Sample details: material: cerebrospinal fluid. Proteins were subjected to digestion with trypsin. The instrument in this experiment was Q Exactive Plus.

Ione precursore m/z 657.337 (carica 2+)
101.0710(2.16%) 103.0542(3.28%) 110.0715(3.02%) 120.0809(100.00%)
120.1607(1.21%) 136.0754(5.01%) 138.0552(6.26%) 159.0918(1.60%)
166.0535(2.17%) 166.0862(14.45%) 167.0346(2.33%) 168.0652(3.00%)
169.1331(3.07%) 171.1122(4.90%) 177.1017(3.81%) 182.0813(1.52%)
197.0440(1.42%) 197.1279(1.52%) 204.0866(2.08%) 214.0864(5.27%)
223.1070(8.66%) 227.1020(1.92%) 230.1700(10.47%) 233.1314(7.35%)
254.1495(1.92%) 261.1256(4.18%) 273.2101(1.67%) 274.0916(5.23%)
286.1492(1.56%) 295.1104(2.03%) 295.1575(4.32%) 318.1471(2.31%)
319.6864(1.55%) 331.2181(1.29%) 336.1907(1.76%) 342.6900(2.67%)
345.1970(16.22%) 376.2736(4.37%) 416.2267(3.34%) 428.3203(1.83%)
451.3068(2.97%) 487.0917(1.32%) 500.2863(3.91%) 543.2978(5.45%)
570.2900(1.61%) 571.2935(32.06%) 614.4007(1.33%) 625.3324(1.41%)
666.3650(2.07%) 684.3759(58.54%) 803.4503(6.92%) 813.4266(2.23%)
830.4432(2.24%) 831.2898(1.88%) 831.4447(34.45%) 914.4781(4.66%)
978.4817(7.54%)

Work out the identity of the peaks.
120.0809 immonium F
684.3759 b4
831.4447 b5
571.2935 b3
345.1970 b1
166.0862 y1
230.1700 cleaved tag
223.1070 y2
978.4817 b6
233.1314 internal M[Oxidation]L-CO
803.4503 a5
543.2978 a3
171.1122 internal LG
914.4781 b6-CH4SO
261.1256 internal M[Oxidation]L
318.1471 internal M[Oxidation]LG
813.4266 b5-H2O
666.3650 b4-H2O
295.1104 internal FM[Oxidation]
227.1020 internal PE
336.1907 y3
625.3324 prec-CH4SO++

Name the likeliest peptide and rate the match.
[TMT6plex]-DPELFM[Oxidation]LGF (prob. 0.99)